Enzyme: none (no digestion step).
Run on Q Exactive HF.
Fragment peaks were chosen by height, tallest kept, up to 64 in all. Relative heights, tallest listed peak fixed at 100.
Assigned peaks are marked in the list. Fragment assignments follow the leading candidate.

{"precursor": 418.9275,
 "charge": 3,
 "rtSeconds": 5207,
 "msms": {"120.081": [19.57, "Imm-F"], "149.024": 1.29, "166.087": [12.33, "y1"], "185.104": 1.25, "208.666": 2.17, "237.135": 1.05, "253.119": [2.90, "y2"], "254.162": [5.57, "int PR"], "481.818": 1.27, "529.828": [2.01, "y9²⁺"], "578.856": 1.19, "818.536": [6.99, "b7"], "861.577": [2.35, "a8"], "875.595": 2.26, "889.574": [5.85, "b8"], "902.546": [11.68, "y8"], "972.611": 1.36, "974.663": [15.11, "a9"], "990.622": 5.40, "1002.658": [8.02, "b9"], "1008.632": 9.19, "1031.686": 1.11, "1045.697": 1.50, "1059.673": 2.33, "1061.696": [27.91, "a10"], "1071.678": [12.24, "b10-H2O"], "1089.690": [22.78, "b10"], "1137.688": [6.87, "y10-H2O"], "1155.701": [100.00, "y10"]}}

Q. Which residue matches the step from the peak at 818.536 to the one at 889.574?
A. For a gap of 71.038, the match is alanine (A), with residue mass 71.037.

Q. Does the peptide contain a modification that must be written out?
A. None.

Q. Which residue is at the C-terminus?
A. F, phenylalanine.

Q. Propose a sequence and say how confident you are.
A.
* VPRPVLRALSF: firm

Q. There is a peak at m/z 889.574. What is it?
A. m/z: 889.574 | Ion: b8 | Description: the first 8 residues (VPRPVLRA), charge 1+

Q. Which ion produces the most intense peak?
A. m/z: 1155.701 | Ion: y10 | Description: the last 10 residues (PRPVLRALSF), charge 1+

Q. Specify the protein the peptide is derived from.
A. ATP-dependent RNA helicase DDX24 (DDX24, Q9GZR7), residues 199 to 209.